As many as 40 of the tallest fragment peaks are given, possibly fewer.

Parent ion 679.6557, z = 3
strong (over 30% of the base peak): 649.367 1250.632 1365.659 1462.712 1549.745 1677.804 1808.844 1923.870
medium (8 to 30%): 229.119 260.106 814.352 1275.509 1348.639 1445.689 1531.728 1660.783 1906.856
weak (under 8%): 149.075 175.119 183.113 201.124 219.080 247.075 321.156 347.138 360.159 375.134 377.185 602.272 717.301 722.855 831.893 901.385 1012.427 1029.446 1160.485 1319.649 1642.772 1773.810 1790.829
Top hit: IDMQSPN[+0.9840]GC[+57.0215]LRDPTIYR
Probability: 98%
Modifications: deamidation on N7 and carbamidomethylation on C9; Calculated mass: 2035.9455 Da; Precursor error: -0.1 ppm; Explained intensity: 88%; Cleavages seen: 9 of 16; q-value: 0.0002; Protein's organism: Trichoplusia ni; Neutral mass: 2035.945 Da
Assignments: 175.119 [y1], 649.367 [y5], 1250.632 [y10], 1365.659 [y11], 1462.712 [y12], 1549.745 [y13], 1677.804 [y14], 1808.844 [y15], 1923.870 [y16], 229.119 [b2], 360.159 [b3], 321.156 [y2-NH3], 1348.639 [y11-NH3], 1445.689 [y12-NH3], 722.855 [y12-H2O²⁺], 1531.728 [y13-H2O], 1660.783 [y14-NH3], 1790.829 [y15-H2O], 1906.856 [y16-NH3], 201.124 [a2], 219.080 [internal DM-CO], 247.075 [internal DM], 260.106 [internal MQ], 347.138 [internal MQS], 375.134 [internal DMQ]

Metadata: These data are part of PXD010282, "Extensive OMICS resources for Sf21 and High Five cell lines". Organisms in this study: Spodoptera frugiperda and Trichoplusia ni. Sample details: strain: High Five; material: cells; extract: tryptic peptides, high pH reversed-phase prefractionated; method: MaxQuant Andromeda peak list, HCD FTMS. Digestion enzyme: trypsin. Peaks come from MaxQuant's processed lists, in which most multiply charged fragments are given as 1+.